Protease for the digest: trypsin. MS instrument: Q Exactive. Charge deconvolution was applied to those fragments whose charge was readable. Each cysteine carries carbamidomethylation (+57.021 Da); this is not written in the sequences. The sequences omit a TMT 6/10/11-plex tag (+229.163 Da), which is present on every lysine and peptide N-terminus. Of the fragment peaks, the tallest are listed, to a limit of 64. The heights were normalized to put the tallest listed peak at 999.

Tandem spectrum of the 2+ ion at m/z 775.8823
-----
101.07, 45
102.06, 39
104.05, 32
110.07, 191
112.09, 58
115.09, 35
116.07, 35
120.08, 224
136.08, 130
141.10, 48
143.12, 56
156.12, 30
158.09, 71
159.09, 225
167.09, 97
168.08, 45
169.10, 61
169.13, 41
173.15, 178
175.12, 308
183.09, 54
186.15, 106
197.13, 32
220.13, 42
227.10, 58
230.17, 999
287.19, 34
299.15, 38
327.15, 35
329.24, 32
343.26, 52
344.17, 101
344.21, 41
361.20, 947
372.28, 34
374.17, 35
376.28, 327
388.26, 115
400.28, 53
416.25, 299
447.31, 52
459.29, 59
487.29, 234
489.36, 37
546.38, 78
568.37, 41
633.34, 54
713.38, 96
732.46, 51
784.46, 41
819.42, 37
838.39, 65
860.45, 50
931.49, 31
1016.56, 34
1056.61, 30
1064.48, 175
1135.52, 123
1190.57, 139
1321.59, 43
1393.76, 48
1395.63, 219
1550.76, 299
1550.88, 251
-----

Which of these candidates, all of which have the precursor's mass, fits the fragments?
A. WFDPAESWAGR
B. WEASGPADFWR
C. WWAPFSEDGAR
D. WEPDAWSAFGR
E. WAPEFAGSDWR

Candidate E: WAPEFAGSDWR. Matched ions (b and y): 3 for A, 5 for B, 3 for C, 3 for D and 11 for E.

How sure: 0.99
Ion assignments: y1 at 175.12 | y2 at 361.20 | y7 at 838.39 | y9 at 1064.48 | y10 at 1135.52 | b1 at 416.25 | b2 at 487.29 | b4 at 713.38 | b5 at 860.45 | b6 at 931.49 | b9 at 1190.57 | y1-NH3 at 158.09 | y2-NH3 at 344.17 | a1 at 388.26 | a2 at 459.29 | parent at 1550.76 | int. AP-CO at 141.10 | int. AP at 169.10 | int. PE at 227.10 | int. PEF at 374.17 | imm(E) at 102.06 | imm(R-NH3) at 112.09 | imm(F) at 120.08 | imm(W) at 159.09 | tag ion at 230.17